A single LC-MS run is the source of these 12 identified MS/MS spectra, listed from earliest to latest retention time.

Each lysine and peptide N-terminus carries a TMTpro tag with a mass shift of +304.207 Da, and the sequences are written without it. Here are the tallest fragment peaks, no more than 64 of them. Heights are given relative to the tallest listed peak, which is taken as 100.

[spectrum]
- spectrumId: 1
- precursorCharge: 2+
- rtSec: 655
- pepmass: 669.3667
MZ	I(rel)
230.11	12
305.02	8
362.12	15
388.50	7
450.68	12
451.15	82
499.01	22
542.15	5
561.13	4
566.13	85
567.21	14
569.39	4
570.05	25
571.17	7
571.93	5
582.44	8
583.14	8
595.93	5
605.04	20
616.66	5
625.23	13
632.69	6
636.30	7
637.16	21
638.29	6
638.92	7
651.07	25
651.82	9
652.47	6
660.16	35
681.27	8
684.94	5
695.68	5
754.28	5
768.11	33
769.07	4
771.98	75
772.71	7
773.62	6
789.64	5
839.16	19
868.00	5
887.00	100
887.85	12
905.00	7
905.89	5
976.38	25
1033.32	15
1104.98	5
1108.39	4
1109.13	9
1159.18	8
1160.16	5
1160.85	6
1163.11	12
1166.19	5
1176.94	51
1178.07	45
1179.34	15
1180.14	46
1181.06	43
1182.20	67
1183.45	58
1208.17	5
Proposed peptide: GHASDDK
Assignment confidence: secure
Also possible: n/a
Modifications: only the fixed ones; Theoretical neutral mass: 1336.7232 Da; Mass error: -3.3 ppm; Cleavages seen: 6 of 6; Residues the ladder does not order: none
Ion assignments:
y1: 451.15
y2: 566.13
y3: 681.27
y4: 768.11
y5: 839.16
y6: 976.38
b1: 362.12
b2: 499.01
b3: 570.05
b5: 771.98
b6: 887.00
b5-H2O: 754.28
a3: 542.15
precursor-H2O(2+): 660.16
y2 13C: 567.21
b3 13C: 571.17
y4 13C: 769.07
b6 13C: 887.85

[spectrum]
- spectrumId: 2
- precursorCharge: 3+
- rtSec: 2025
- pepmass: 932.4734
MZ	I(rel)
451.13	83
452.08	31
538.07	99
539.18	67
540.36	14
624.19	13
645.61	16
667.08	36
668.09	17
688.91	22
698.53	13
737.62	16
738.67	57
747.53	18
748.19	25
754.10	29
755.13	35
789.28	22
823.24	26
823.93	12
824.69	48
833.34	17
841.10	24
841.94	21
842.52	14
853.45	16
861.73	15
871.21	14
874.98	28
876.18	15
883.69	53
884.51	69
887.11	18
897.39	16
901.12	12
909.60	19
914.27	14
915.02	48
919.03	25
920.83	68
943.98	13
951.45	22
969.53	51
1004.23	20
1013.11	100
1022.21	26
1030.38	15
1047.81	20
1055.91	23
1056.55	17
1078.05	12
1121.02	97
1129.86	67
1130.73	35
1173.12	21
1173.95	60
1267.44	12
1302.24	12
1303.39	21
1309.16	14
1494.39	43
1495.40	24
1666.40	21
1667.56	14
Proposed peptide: QSSSQQQTQSVTATSTSSESK
Assignment confidence: probable
Also possible: n/a
Modifications: only the fixed ones; Theoretical neutral mass: 2794.4078 Da; Mass error: -3.4 ppm; Cleavages seen: 8 of 20; Residues the ladder does not order: Q1-V11, T12-A13, S15-T16
Ion assignments:
y1: 451.13
y2: 538.07
y3: 667.08
y4: 754.10
y5: 841.10
y10: 1302.24
b11(2+): 747.53
b13(2+): 833.34
b14(2+): 883.69
y5-H2O: 823.24
y15-H2O(2+): 914.27
b10-H2O(2+): 688.91
b14-H2O(2+): 874.98
b18-H2O(2+): 1055.91
b20(2+) or y20-H2O(2+): 1173.12
y1 13C: 452.08
y3 13C: 668.09

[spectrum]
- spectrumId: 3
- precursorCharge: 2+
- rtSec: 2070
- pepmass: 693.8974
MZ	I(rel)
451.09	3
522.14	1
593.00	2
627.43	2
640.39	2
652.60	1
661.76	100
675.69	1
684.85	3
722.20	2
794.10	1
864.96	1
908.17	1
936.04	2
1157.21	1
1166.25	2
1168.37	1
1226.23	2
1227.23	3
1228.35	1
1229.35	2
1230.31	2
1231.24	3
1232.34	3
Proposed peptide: NM[Oxidation]VEAAK
Assignment confidence: probable
Also possible: n/a
Modifications: oxidation on M2; Theoretical neutral mass: 1385.7834 Da; Mass error: -2.3 ppm; Cleavages seen: 3 of 6; Residues the ladder does not order: N1-E4
Ion assignments:
y1: 451.09
y2: 522.14
y3: 593.00
b4: 794.10
precursor-H2O(2+): 684.85

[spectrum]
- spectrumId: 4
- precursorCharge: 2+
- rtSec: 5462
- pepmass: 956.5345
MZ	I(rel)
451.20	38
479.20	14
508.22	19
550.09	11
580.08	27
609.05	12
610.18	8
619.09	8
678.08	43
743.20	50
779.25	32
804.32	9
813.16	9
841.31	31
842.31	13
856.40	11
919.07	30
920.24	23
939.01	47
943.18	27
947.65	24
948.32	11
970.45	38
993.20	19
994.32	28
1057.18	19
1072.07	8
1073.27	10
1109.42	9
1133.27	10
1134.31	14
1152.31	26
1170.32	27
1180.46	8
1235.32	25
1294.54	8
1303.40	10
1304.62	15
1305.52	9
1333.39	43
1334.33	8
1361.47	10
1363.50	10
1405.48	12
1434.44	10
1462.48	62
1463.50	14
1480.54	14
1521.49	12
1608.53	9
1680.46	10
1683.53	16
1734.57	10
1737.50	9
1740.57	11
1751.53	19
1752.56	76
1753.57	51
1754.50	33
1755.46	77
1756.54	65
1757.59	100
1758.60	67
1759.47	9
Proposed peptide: QGENADTLGLTGK
Assignment confidence: probable
Also possible: n/a
Modifications: only the fixed ones; Theoretical neutral mass: 1911.0559 Da; Mass error: -0.7 ppm; Cleavages seen: 7 of 12; Residues the ladder does not order: Q1-E3, N4-A5, T7-L8, G9-L10
Ion assignments:
y1: 451.20
y2: 508.22
y3: 609.05
y5: 779.25
y7: 993.20
b3: 619.09
b5: 804.32
b6: 919.07
b8: 1133.27
b10: 1303.40
y11-NH3: 1405.48
precursor-H2O(2+): 947.65

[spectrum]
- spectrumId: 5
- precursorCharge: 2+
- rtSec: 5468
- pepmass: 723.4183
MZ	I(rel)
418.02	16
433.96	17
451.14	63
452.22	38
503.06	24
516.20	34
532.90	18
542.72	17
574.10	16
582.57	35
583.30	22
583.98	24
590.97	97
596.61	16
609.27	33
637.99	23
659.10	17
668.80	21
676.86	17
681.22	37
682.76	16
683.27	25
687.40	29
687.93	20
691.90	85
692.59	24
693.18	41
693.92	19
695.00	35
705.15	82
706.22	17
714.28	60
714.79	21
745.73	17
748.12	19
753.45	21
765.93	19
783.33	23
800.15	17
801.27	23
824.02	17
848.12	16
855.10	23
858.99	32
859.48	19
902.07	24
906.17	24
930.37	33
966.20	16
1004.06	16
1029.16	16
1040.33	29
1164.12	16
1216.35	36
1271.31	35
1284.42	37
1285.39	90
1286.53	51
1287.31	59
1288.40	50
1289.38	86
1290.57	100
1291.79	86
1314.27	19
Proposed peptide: TGQPLEVIER
Assignment confidence: probable
Also possible: n/a
Modifications: only the fixed ones; Theoretical neutral mass: 1444.8210 Da; Mass error: +0.7 ppm; Cleavages seen: 4 of 9; Residues the ladder does not order: G2-Q3, P4-L5, V7-R10
Ion assignments:
y4: 516.20
y7: 855.10
y9: 1040.33
b3: 590.97
b5: 801.27
b6: 930.37
b3-NH3: 574.10
b5-H2O: 783.33
precursor-H2O(2+): 714.28

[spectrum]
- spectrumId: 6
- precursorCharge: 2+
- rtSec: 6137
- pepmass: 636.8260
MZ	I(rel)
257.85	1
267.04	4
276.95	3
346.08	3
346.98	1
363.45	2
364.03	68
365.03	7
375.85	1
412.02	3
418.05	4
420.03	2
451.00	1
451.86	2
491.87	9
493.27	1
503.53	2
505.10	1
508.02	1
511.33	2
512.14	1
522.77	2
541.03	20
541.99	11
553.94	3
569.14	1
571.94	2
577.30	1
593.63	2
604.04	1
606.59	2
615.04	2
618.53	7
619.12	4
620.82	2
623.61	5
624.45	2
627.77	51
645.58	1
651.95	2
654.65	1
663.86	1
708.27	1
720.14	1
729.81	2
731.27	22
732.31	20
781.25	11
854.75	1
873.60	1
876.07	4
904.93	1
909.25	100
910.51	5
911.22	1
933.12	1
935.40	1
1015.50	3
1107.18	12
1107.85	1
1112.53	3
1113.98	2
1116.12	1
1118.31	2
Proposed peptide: LSFEQPTM[Oxidation]
Assignment confidence: secure
Also possible: n/a
Modifications: oxidation on M8; Theoretical neutral mass: 1271.6392 Da; Mass error: -1.4 ppm; Cleavages seen: 5 of 7; Residues the ladder does not order: S2-E4
Ion assignments:
y2: 267.04
y3: 364.03
y4: 491.87
b1: 418.05
b4: 781.25
b5: 909.25
b7: 1107.18
precursor-H2O(2+): 627.77
y3 13C: 365.03

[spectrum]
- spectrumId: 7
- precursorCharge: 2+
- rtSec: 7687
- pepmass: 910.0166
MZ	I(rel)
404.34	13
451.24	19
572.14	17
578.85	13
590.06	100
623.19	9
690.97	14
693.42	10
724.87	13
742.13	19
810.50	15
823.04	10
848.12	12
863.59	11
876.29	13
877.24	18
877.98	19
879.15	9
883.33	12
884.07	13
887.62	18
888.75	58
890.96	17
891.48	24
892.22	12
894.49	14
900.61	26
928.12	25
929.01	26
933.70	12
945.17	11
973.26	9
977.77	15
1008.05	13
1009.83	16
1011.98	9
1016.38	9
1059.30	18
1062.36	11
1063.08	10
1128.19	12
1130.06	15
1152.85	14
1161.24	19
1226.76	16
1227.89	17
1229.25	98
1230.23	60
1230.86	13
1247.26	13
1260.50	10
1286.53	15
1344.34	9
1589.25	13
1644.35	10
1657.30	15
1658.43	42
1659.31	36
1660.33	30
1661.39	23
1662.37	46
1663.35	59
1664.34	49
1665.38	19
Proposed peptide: GLDTAESVGIGGAIVR
Assignment confidence: probable
Also possible: n/a
Modifications: only the fixed ones; Theoretical neutral mass: 1818.0172 Da; Mass error: +0.8 ppm; Cleavages seen: 6 of 15; Residues the ladder does not order: G1-L2, A5-E6, S7-V8, G9-I10, G11-R16
Ion assignments:
y6: 572.14
y8: 742.13
y10: 928.12
y12: 1128.19
y13: 1229.25
y14: 1344.34
b3: 590.06
b4: 690.97
b10: 1247.26
b8-H2O: 1059.30
b11-H2O: 1286.53
precursor-H2O(2+): 900.61
y13 13C: 1230.23

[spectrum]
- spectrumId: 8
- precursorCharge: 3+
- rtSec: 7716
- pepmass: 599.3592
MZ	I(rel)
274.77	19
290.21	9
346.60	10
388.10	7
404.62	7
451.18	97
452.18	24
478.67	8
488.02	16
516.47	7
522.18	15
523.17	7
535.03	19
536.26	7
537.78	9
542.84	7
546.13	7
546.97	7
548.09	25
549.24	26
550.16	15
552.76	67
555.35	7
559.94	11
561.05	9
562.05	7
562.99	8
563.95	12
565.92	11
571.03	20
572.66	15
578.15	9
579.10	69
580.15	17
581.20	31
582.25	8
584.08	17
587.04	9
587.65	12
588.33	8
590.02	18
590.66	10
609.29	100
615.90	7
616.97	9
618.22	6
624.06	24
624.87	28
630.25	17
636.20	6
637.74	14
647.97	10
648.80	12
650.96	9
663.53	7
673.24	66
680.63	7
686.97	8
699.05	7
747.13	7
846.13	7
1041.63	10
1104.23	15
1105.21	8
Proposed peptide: VLISEEEIQK
Assignment confidence: secure
Also possible: n/a
Modifications: only the fixed ones; Theoretical neutral mass: 1795.0588 Da; Mass error: -1.7 ppm; Cleavages seen: 6 of 9; Residues the ladder does not order: V1-I3, S4-E5
Ion assignments:
y1: 451.18
y2: 579.10
y2(2+): 290.21
y3(2+): 346.60
y7(2+): 584.08
b3: 630.25
b5: 846.13
b6(2+): 488.02
b7: 1104.23
b7(2+): 552.76
b8(2+): 609.29
b9(2+): 673.24
y1 13C: 452.18
y2 13C: 580.15
b7 13C: 1105.21

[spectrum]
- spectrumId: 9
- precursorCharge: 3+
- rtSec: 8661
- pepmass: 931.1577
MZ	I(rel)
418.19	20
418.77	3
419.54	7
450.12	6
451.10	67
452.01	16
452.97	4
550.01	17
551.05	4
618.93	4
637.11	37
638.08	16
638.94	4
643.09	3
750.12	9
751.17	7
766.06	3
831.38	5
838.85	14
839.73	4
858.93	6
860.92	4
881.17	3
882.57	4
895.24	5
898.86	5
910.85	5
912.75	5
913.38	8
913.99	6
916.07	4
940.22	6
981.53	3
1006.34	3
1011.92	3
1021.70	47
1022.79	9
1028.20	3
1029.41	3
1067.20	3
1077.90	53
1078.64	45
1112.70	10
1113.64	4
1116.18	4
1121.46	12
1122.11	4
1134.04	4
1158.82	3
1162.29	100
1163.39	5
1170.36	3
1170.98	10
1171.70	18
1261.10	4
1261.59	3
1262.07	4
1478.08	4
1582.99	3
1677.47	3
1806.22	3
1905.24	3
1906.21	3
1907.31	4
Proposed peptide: LPQTDYPAASEQASDYISVK
Assignment confidence: secure
Also possible: n/a
Modifications: only the fixed ones; Theoretical neutral mass: 2790.4573 Da; Mass error: -2.2 ppm; Cleavages seen: 9 of 19; Residues the ladder does not order: P2-Q3, T4-A9, S10-A13, S14-D15
Ion assignments:
y1: 451.10
y2: 550.01
y3: 637.11
y4: 750.12
y5: 913.38
y11(2+): 766.06
b1: 418.19
b3: 643.09
b9: 1261.59
b13(2+): 838.85
b16(2+): 1021.70
b17(2+): 1077.90
b18(2+): 1121.46
b19(2+): 1170.98
b18-H2O(2+): 1112.70
y1 13C: 452.01
y2 13C: 551.05
y3 13C: 638.08

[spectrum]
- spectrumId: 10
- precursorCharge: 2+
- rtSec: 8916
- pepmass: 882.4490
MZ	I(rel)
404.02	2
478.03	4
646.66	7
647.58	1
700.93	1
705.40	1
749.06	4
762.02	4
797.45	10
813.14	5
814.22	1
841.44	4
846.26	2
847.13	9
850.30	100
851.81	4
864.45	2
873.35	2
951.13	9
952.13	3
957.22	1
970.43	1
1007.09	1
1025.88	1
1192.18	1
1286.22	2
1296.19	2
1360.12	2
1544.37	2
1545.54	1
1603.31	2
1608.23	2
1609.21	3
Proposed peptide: VM[Oxidation]FDGSSIEGFVR
Assignment confidence: probable
Also possible: n/a
Modifications: oxidation on M2; Theoretical neutral mass: 1762.8885 Da; Mass error: -2.8 ppm; Cleavages seen: 3 of 12; Residues the ladder does not order: V1-D4, G5-S6, S7-E9, G10-R13
Ion assignments:
y4: 478.03
y9: 951.13
b4: 813.14
b6: 957.22
b4 13C: 814.22
y9 13C: 952.13

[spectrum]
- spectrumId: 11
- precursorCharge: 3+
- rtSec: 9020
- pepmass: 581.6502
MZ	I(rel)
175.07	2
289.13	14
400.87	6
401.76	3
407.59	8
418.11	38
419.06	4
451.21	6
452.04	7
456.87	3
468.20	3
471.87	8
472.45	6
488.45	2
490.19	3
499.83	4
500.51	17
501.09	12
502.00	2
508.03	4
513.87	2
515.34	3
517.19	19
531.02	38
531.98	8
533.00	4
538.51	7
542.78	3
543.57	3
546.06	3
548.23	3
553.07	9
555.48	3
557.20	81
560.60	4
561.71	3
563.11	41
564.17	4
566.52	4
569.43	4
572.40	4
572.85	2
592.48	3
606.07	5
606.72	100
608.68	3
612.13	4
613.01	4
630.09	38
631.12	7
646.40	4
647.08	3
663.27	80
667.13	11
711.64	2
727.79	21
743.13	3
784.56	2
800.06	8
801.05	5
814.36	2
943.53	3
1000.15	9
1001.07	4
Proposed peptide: AYGAFEGIVLENR
Assignment confidence: secure
Also possible: n/a
Modifications: only the fixed ones; Theoretical neutral mass: 1741.9324 Da; Mass error: -2.1 ppm; Cleavages seen: 7 of 12; Residues the ladder does not order: A1-A4, E6-G7, N12-R13
Ion assignments:
y2: 289.13
y3: 418.11
y4: 531.02
y5: 630.09
y6: 743.13
y9(2+): 538.51
b4: 667.13
b5: 814.36
b5(2+): 407.59
b7: 1000.15
b7(2+): 500.51
b8(2+): 557.20
b9(2+): 606.72
b10(2+): 663.27
b11(2+): 727.79
y5-H2O: 612.13
y3 13C: 419.06
y4 13C: 531.98
y5 13C: 631.12
b7 13C: 1001.07

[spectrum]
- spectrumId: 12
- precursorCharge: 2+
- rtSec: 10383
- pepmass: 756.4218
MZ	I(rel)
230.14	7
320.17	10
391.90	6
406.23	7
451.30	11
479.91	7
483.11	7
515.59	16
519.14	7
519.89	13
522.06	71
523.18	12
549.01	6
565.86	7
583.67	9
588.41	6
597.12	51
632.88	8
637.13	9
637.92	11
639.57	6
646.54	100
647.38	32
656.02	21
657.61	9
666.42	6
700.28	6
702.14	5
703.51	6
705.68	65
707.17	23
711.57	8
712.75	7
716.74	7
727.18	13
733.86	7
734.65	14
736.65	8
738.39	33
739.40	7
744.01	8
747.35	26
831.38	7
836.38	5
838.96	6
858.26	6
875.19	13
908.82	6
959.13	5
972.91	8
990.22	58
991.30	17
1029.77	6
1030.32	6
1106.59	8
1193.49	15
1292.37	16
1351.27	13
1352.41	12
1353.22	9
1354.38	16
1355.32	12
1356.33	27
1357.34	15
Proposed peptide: TNLLEDLSFR
Assignment confidence: probable
Also possible: n/a
Modifications: only the fixed ones; Theoretical neutral mass: 1510.8316 Da; Mass error: -1.7 ppm; Cleavages seen: 4 of 9; Residues the ladder does not order: L3-E5, L7-R10
Ion assignments:
y4: 522.06
y5: 637.13
b1: 406.23
b2: 519.89
b5: 875.19
b6: 990.22
y3-NH3: 391.90
b5-NH3: 858.26
precursor-H2O(2+): 747.35
y4 13C: 523.18
b6 13C: 991.30

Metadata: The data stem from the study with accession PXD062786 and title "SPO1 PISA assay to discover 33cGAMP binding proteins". This one is from Bacillus phage SPO1. The study asks which proteins in Bacillus phage SPO1-infected cell lysate bind the bacterial immune signal 3′3′-cGAMP, as part of discovering the anti-CBASS protein Acb4. Lysates were incubated with buffer, 3′3′-cGAMP or 3′3′-cGG, heated across a temperature gradient, and the soluble proteins were compared by TMT-multiplexed proteome integral solubility alteration (PISA) proteomics. The peptides result from digestion with trypsin. Tandem mass spectra were obtained on Orbitrap Eclipse by means of CID fragmentation. Expect fragment mass errors of up to 0.5 m/z.